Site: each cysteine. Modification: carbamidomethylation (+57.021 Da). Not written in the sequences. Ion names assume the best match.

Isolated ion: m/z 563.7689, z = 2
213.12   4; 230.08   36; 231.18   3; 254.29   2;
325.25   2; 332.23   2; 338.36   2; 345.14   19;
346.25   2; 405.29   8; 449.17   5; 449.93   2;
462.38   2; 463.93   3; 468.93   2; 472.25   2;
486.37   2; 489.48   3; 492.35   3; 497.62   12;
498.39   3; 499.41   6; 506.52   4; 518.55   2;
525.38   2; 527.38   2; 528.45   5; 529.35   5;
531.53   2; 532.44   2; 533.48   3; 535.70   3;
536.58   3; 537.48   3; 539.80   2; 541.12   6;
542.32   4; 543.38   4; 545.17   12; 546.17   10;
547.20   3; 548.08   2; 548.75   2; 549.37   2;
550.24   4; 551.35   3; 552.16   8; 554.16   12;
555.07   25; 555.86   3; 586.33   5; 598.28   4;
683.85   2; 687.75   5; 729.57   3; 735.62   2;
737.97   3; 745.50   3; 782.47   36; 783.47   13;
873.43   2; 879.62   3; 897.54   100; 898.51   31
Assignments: y2-17 at 213.12, y2 at 230.08, b2 at 254.29, y3 at 345.14, b10(2+) at 497.62, b5 at 529.35, precursor-18(2+) at 555.07, b6 at 586.33, y6 at 598.28, b8 at 782.47, b8+i at 783.47, b9 at 897.54, b9+i at 898.51
Candidates:
1. RPGSMGPVDPN (0.99)
Modified residues: none
Elemental formula: C46H75N15O16S
Calculated monoisotopic mass: 1125.5237 Da
Intensity explained: 62%
Bonds covered: 6 of 10
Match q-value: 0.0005
Observed mass: 1125.523 Da
Peptide ends: one end was not made by the enzyme

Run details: The sample material stems from Bacillus subtilis subsp. subtilis str. 168. Cells sonicated; optional small-protein enrichment on 8.5 nm pore styrene-divinylbenzene resin; TCEP/iodoacetamide; digestion with trypsin, Lys-C or Arg-C (RapiGest in main experiment); C18 tips; nanoLC C18 20 cm; top20 CID on Orbitrap Elite or top10 HCD on Q Exactive. Recorded for this sample: strain: 168 trp+; material: cells (intracellular proteins); extract: Lys-C digest; method: LTQ Orbitrap Elite, CID. The protease here was trypsin. Ions fragmented via CID. Fragment tolerance: 0.5 m/z.